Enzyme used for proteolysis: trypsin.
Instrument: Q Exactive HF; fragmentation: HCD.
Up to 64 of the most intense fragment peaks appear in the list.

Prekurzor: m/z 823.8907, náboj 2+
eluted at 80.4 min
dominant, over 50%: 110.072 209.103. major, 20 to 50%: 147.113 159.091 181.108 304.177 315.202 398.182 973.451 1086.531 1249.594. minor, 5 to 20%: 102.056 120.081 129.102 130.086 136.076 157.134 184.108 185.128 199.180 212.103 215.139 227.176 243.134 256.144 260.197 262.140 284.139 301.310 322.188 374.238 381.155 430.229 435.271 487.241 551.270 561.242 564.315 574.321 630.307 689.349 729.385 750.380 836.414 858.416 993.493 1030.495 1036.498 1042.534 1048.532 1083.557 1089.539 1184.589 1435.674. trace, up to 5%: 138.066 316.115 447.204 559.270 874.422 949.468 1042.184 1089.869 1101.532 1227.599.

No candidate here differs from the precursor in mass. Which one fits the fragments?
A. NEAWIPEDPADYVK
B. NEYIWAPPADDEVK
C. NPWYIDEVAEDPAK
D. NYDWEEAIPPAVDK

C, i.e. NPWYIDEVAEDPAK. b and y ions with a match: 1 for A, 2 for B, 13 for C and 2 for D.

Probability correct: 0.99
Labelled peaks:
147.11: y1
315.20: y3
430.23: y4
559.27: y5
630.31: y6
858.42: y8
973.45: y9
1086.53: y10
1249.59: y11
1435.67: y12
212.10: b2
398.18: b3
561.24: b4
129.10: y1-H2O
130.09: y1-NH3
381.16: b3-NH3
184.11: a2
316.12: internal-AED
447.20: internal-PWY
102.06: immonium E
136.08: immonium Y
159.09: immonium W
Likely co-fragmented peptide: HALLEADVAAHQDRIDGITIQARQFQDAGHFDAENIK, charge 5, m/z 823.61; its peaks: b2 209.10, y2 260.20, b3 322.19, y3 374.24, b4 435.27, b5 564.32, y5 574.32, y6 689.35, b7 750.38, y7 836.41, y9 1030.50, y10 1101.53